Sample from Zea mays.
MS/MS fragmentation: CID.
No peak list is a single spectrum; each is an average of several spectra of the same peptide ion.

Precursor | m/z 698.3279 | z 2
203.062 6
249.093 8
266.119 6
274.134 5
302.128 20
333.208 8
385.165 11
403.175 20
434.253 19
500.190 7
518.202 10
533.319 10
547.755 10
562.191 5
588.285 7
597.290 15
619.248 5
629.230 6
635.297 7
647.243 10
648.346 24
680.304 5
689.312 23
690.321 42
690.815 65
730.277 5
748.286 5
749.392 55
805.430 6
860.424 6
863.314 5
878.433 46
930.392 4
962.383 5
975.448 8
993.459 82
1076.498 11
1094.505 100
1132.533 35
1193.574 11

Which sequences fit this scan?
SDVTDETDVTSVK
Assignment confidence: high

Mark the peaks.
333.21 y3, 434.25 y4, 533.32 y5, 648.35 y6, 749.39 y7, 878.43 y8, 993.46 y9, 1094.51 y10, 547.76 y10(2+), 1193.57 y11, 597.29 y11(2+), 203.06 b2, 302.13 b3, 403.18 b4, 518.20 b5, 647.24 b6, 748.29 b7, 863.31 b8, 962.38 b9, 860.42 y8-H2O, 975.45 y9-H2O, 1076.50 y10-H2O, 588.29 y11-H2O(2+), 385.17 b4-H2O, 500.19 b5-H2O, 629.23 b6-H2O, 730.28 b7-H2O, 274.13 a3, 619.25 a6, 689.31 parent-H2O(2+)